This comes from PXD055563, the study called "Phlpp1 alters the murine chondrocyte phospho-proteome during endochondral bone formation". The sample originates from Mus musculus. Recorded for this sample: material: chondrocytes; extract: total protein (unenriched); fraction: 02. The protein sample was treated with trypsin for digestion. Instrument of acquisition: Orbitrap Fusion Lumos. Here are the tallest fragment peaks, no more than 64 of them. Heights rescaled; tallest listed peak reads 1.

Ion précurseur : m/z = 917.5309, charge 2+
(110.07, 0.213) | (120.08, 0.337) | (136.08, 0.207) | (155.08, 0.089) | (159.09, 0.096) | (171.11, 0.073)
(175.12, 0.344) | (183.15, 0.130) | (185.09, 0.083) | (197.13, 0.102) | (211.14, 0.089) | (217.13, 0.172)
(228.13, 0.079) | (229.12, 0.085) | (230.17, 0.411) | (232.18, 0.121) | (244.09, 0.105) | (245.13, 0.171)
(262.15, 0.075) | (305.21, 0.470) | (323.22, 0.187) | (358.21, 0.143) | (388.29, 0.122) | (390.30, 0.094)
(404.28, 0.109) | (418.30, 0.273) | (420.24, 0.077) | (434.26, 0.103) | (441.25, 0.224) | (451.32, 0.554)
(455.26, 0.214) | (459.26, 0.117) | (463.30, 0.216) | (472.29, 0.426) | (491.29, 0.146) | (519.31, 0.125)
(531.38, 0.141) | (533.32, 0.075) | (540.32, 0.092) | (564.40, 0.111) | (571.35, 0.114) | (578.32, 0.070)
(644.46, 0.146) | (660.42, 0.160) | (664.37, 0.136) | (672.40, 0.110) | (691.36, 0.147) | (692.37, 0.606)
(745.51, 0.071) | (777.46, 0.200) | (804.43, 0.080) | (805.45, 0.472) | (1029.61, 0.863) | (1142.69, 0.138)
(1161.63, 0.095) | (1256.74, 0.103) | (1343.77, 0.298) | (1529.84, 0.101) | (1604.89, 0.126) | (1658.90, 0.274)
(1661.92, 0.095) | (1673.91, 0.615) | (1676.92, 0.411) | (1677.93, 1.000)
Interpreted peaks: 175.12 = y(1) +R; 262.15 = y(2) +S; 472.29 = y(4) +PL; 571.35 = y(5) +V; 672.40 = y(6) +T; 1029.61 = y(9) +PFI; 1142.69 = y(10) +I; 1256.74 = y(11) +N; 1343.77 = y(12) +S; 491.29 = b(1) +[TMTpro]-W; 578.32 = b(2) +S; 692.37 = b(3) +N; 805.45 = b(4) +I; 358.21 = y(3)-NH3; 455.26 = y(4)-NH3; 463.30 = a(1); 664.37 = a(3); 777.46 = a(4); 459.26 = PFIT internal; 120.08 = imm(F); 159.09 = imm(W); 305.21 = whole tag
Likeliest peptide: [TMTpro]-WSNIPFITVPLSR, probability 0.99
Molecular formula: C81[13C]7H137N19[15N]2O21 | Theoretical neutral mass: 1833.0473 Da | Cleavages seen: 9 of 12 | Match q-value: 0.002 | Organism: Mus musculus | Peptide ends: one end was not made by the enzyme